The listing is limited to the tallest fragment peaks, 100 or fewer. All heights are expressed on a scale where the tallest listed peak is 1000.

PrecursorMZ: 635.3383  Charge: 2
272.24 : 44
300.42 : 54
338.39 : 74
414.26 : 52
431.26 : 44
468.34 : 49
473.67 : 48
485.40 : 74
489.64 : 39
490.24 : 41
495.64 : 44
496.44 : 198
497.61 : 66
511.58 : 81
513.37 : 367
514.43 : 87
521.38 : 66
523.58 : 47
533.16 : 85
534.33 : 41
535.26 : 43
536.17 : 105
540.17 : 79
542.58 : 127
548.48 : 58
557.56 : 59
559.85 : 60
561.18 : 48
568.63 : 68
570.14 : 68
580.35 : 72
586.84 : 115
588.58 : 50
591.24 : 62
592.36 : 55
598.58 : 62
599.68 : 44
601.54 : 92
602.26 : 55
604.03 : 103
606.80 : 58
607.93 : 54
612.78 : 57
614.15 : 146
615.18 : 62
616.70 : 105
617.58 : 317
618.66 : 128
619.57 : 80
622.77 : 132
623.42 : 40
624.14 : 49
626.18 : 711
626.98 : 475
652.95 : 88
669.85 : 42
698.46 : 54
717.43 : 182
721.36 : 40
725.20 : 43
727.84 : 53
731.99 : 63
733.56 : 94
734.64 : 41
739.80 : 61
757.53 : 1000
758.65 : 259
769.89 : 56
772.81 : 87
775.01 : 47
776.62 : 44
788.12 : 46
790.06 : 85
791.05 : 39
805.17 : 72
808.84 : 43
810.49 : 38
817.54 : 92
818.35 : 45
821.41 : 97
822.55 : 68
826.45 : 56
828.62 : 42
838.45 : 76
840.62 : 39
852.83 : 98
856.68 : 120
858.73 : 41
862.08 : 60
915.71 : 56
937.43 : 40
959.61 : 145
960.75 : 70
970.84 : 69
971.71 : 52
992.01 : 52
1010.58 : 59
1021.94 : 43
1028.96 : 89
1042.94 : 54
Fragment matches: y7 = 757.53, y8 = 856.68, y10++ = 542.58, b5 = 513.37, b10 = 1010.58, b5-NH3 = 496.44, b8-NH3 = 821.41, a3 = 272.24, a5 = 485.40, precursor-H2O++ = 626.18, b5-NH3 isotope = 497.61, b5 isotope = 514.43, y7 isotope = 758.65
Ranked matches:
1. ADLNVPLDGDLK (prob. 98%)
Mods: none
Elemental formula: C55H92N14O20
Precursor error: +0.6 ppm
Cleavages seen: 4 of 11
Observed mass: 1268.662 Da
Order taken from the database: A1-D2, L3-N4, P6-D10, L11-K12

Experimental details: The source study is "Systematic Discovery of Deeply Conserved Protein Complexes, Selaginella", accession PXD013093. Sample source (organism): Selaginella moellendorffii. Digestion enzyme: trypsin. Spectra from Orbitrap Fusion Lumos. Low-resolution MS/MS; allow 0.5 m/z on fragment masses.